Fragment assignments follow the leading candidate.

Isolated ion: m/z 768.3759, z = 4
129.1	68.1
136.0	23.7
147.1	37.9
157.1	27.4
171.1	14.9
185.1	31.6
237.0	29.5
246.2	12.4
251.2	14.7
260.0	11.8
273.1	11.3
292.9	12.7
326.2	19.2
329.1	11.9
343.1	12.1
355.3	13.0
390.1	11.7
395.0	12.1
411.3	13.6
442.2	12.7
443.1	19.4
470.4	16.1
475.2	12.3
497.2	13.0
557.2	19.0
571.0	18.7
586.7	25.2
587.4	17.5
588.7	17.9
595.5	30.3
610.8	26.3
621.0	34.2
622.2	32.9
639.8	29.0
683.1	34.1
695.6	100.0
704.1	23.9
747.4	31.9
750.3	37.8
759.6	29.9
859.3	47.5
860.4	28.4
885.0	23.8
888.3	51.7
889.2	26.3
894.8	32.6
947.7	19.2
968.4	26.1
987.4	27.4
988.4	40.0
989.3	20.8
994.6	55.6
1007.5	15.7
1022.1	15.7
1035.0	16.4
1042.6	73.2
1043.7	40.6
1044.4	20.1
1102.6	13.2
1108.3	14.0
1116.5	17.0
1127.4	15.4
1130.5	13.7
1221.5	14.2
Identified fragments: 695.6 y19^3, 1042.6 y19^2, 129.1 y1-H2O, 888.3 b8, 859.3 y8, 988.4 y9, 147.1 y1, 894.8 y16^2, 185.1 b2, 860.4 y8 iso1, 157.1 a2, 987.4 b9, 889.2 b8 iso1, 989.3 y9 iso1, 1116.5 y10, 442.2 b4, 329.1 y3-H2O, 260.0 y2 or y5^2
Peptide: LAEKESTEVPPTPSDIEMKEPDENGSLK
Est. probability: 90%
Modifications: none | Chemical formula: C130H212N32O51S | Monoisotopic mass: 3069.4700 Da | Matched intensity: 41% | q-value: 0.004 | Neutral mass: 3069.474 Da | Stretches of unproven order: L1-A2, E3-K4, E5-E8, P10-T12, P13-M18, P21-L27

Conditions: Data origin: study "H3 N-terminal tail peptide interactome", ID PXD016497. In terms of species, the sample is from Xenopus laevis. Proteins were cut into peptides with trypsin. Recorded with HCD fragmentation (instrument: Orbitrap Fusion). Fragment masses are of low resolution, good to about 0.5 m/z.